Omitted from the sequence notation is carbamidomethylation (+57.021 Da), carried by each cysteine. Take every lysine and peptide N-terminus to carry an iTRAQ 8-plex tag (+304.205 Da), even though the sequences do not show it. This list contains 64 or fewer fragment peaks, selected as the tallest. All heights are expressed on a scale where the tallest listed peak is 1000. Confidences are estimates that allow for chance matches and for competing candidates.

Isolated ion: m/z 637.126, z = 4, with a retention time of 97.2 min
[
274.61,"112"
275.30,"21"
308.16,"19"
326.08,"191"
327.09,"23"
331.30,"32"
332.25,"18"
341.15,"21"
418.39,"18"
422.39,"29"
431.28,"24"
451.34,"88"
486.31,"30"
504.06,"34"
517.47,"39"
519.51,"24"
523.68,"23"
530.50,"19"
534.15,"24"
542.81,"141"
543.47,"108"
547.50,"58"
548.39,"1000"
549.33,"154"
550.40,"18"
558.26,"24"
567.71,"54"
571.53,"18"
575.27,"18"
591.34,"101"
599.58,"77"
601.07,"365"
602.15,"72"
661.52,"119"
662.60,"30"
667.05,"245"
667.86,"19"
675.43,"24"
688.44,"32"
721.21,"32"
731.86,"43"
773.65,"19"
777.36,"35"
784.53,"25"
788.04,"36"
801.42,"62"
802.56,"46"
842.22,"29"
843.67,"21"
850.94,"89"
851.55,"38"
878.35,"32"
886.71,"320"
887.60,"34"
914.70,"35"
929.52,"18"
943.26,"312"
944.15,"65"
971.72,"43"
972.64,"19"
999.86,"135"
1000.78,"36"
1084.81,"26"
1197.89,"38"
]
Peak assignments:
mz,ion
451.34,y1 +K
548.39,y2 +P
274.61,y2^2
661.52,y3 +L
331.30,y3^2
788.04,y11^2
418.39,b1 +L
517.47,b2 +V
971.72,b6
1084.81,b7 +L
542.81,b7^2
1197.89,b8 +L
599.58,b8^2
850.94,b12^2
886.71,b13^2 +A
943.26,b14^2 +I
999.86,b15^2 +L
549.33,y2 isotope
662.60,y3 isotope
972.64,b6 isotope
Best match: LVNPDQLLNEIM[Oxidation]AILPK (99%)
Mods: oxidation on M12 | Molecular formula: C101[13C]14H197N27[15N]2O32S | Theoretical neutral mass: 2544.4811 Da | Backbone bonds with an ion: 10 of 16 | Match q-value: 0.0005 | Measured neutral mass: 2544.475 Da | Residues the ladder does not order: N3-Q6, N9-M12

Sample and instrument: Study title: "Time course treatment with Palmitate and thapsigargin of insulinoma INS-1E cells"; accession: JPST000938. The sample material stems from Rattus rattus. Sample details: material: INS-1E insulinoma cells; strain: INS-1E. Digestion of the proteins employed trypsin. The measurements used LTQ Orbitrap Velos as the mass spectrometer and CID for fragmentation. Fragment tolerance: 0.5 m/z.